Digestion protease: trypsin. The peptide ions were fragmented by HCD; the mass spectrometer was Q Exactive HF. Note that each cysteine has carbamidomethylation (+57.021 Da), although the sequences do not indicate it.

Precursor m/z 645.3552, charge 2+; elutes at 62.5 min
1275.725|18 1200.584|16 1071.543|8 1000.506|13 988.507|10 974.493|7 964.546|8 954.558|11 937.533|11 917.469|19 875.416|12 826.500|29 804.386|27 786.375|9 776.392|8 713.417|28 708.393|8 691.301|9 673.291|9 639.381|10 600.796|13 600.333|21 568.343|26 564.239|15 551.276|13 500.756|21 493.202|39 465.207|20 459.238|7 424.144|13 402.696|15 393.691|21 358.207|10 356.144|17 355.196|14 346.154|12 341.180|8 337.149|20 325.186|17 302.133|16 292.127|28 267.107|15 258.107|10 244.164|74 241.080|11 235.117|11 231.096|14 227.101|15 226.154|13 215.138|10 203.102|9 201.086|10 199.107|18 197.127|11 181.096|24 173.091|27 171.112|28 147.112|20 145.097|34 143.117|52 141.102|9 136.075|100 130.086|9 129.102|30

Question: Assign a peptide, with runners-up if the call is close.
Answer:
  TAYQLLVQEPK - very strong, 99%

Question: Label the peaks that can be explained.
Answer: 136.075 Imm-Y; 244.164 y2; 145.097 a2; 129.102 y1-H2O; 826.500 y7; 713.417 y6; 173.091 b2; 600.333 y5; 147.112 y1; 355.196 y3-H2O; 226.154 y2-H2O; 954.558 y8; 937.533 y8-NH3; 130.086 y1-NH3

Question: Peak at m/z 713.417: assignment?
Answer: The peak at m/z 713.417 is the ion y6, which here means the last 6 residues (LVQEPK), charge 1+.

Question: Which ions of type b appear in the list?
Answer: b2.